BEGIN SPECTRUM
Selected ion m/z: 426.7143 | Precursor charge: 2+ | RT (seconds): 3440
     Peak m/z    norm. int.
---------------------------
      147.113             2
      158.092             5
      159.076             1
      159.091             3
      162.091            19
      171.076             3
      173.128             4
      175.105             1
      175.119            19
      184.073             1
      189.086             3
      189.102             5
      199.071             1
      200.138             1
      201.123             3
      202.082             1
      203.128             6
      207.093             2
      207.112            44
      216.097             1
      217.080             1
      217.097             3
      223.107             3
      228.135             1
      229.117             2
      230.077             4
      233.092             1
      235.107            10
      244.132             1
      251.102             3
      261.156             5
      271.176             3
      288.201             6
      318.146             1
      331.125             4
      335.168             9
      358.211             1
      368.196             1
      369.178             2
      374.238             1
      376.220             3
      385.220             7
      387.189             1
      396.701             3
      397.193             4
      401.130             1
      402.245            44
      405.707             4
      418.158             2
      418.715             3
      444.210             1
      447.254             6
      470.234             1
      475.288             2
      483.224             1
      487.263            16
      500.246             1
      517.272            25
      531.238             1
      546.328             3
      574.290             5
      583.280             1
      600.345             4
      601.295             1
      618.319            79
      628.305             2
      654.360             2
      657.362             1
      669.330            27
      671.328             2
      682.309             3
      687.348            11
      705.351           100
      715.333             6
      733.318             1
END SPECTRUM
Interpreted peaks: 175.119 = y1 +R, 288.201 = y2 +L, 402.245 = y3 +N, 517.272 = y4 +D, 618.319 = y5 +T, 705.351 = y6 +S, 235.107 = b2 +FS, 158.092 = y1-17, 271.176 = y2-17, 385.220 = y3-17, 500.246 = y4-17, 601.295 = y5-17, 217.097 = b2-18, 318.146 = b3-18, 207.112 = a2, 171.076 = ST-18 internal, 189.086 = ST internal, 199.071 = TD-18 internal, 200.138 = NL-28 internal, 202.082 = DN-28 internal, 217.080 = TD internal, 228.135 = NL internal, 230.077 = DN internal, 331.125 = TDN internal, 418.158 = STDN internal, 444.210 = TDNL internal
Best hit: FSTDNLR [0.99]
PTMs: none
Error: +0.4 ppm
Cleavages seen: 6 of 6
Protein's organism: Bdellovibrio bacteriovorus

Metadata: Enzyme: trypsin. MS/MS fragmentation: HCD.